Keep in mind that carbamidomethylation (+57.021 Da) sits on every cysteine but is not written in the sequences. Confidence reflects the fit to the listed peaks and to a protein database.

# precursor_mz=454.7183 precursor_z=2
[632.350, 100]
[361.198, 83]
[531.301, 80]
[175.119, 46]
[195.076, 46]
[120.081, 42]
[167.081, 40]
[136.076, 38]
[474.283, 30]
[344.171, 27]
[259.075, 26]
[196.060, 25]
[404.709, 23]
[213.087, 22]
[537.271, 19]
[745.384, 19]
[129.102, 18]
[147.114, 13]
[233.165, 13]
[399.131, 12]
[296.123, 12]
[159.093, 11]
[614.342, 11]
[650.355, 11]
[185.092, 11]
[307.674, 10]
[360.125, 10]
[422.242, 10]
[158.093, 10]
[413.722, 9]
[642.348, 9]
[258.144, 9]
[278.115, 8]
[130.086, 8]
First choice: EM(ox)TGIWR
Match confidence: very high, 98%
Modifications: oxidation on M2; Molecular formula: C39H61N11O12S; Theoretical neutral mass: 907.4222 Da; Mass error: -0.2 ppm; Intensity explained: 54%; Measured neutral mass: 907.422 Da; Stretches of unproven order: E1-M2
Fragment ions:
- 632.350: y5
- 361.198: y2
- 531.301: y4
- 175.119: y1
- 474.283: y3
- 344.171: y2-NH3
- 259.075: b2-H2O
- 213.087: b2-CH4SO
- 159.093: imm(W)
- 614.342: y5-H2O
- 307.674: y5-H2O^2
- 360.125: b3-H2O
- 158.093: y1-NH3

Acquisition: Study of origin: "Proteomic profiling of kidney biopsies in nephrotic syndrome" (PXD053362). The sample is from Homo sapiens. Experimental condition: material: laser-microdissected kidney biopsy tissue (FFPE); clinical group: idiopathic nephrotic syndrome. Protease used: trypsin. Fragmentation by HCD; spectra measured on Orbitrap Exploris 480.